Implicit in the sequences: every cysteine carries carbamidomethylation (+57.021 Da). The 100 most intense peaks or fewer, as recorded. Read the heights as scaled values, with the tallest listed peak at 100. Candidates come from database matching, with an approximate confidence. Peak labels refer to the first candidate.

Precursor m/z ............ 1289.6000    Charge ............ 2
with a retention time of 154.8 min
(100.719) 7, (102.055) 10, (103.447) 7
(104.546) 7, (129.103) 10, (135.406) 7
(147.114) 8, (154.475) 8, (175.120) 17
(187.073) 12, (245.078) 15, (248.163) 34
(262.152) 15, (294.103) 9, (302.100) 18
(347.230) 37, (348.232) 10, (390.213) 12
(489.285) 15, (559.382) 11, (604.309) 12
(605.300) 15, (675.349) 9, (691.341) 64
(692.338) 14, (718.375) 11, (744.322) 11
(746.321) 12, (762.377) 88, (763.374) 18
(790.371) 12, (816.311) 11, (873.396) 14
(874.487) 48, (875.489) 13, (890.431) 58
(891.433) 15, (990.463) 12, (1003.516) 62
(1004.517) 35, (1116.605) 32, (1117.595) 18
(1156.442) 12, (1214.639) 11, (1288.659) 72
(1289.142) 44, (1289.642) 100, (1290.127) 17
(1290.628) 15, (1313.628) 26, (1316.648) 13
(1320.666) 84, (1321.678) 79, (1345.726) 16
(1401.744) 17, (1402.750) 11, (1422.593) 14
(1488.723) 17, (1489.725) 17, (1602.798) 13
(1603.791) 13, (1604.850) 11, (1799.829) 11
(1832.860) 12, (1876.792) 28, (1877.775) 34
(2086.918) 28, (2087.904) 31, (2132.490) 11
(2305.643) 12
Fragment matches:
175.120	y1
262.152	y2
489.285	y4
604.309	y5
691.341	y6
762.377	y7
890.431	y8
1003.516	y9
1116.605	y10
1401.744	y13
1602.798	y15
1832.860	y17
746.321	b7
873.396	y8-NH3
245.078	internal-ED
102.055	E immonium
763.374	y7 M+1
891.433	y8 M+1
1004.517	y9 M+1
1402.750	y13 M+1
1603.791	y15 M+1
Assignment: LASETEDN(+0.98)DNSLGDILQASDNLSR (prob. 70%); LASETEDNDNSLGDILQASDNLSR with an M+1 precursor (prob. 25%)
Species: Homo sapiens | Measured neutral mass: 2577.185 Da

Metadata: The sample is from Homo sapiens. Experimental condition: material: cell line. The proteins underwent trypsin digestion. Acquired with HCD fragmentation.